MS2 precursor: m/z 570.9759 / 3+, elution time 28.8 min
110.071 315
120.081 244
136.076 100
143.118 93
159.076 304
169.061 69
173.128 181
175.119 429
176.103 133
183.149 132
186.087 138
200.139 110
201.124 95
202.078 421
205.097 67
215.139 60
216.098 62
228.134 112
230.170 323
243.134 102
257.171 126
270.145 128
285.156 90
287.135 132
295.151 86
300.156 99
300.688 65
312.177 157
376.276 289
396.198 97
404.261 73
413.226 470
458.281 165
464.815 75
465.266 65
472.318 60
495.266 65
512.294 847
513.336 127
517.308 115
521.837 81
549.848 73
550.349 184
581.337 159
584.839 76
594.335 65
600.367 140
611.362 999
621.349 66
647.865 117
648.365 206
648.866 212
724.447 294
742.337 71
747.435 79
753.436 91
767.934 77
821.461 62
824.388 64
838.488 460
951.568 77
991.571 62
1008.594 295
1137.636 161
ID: TGQSSLEGLNIVVTHR (almost certain)
Precursor mass error: -0.1 ppm
Matched intensity: 59%
Backbone bonds with an ion: 12 of 15
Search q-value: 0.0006
Fragment annotation:
110.071 315 imm H
120.081 244 unassigned
136.076 100 unassigned
143.118 93 unassigned
159.076 304 b2
169.061 69 unassigned
173.128 181 int. SL-CO
175.119 429 y1
176.103 133 unassigned
183.149 132 unassigned
186.087 138 int. GQ
200.139 110 int. LN-CO
201.124 95 int. SL
202.078 421 unassigned
205.097 67 unassigned
215.139 60 int. LE-CO
216.098 62 int. QS
228.134 112 int. LN
230.170 323 unassigned
243.134 102 int. LE
257.171 126 unassigned
270.145 128 unassigned
285.156 90 int. GLN
287.135 132 b3
295.151 86 y2-NH3
300.156 99 int. LEG
300.688 65 unassigned
312.177 157 y2
376.276 289 unassigned
396.198 97 y3-NH3
404.261 73 unassigned
413.226 470 y3
458.281 165 unassigned
464.815 75 unassigned
465.266 65 unassigned
472.318 60 unassigned
495.266 65 y4-NH3
512.294 847 y4
513.336 127 unassigned
517.308 115 unassigned
521.837 81 unassigned
549.848 73 unassigned
550.349 184 unassigned
581.337 159 unassigned
584.839 76 unassigned
594.335 65 y5-NH3
600.367 140 unassigned
611.362 999 y5
621.349 66 unassigned
647.865 117 unassigned
648.365 206 unassigned
648.866 212 unassigned
724.447 294 y6
742.337 71 b8-H2O
747.435 79 unassigned
753.436 91 unassigned
767.934 77 unassigned
821.461 62 y7-NH3
824.388 64 unassigned
838.488 460 y7
951.568 77 y8
991.571 62 y9-NH3
1008.594 295 y9
1137.636 161 y10

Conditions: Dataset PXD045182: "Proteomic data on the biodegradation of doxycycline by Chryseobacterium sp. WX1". Material from Chryseobacterium sp. P567 was analysed. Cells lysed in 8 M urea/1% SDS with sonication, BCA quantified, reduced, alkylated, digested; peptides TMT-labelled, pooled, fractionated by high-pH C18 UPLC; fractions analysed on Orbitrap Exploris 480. Experimental condition: strain: WX1; material: cells; time: 24 h; medium: doxycycline degradation medium. Digestion protease: trypsin. Acquisition: HCD on Orbitrap Exploris 480.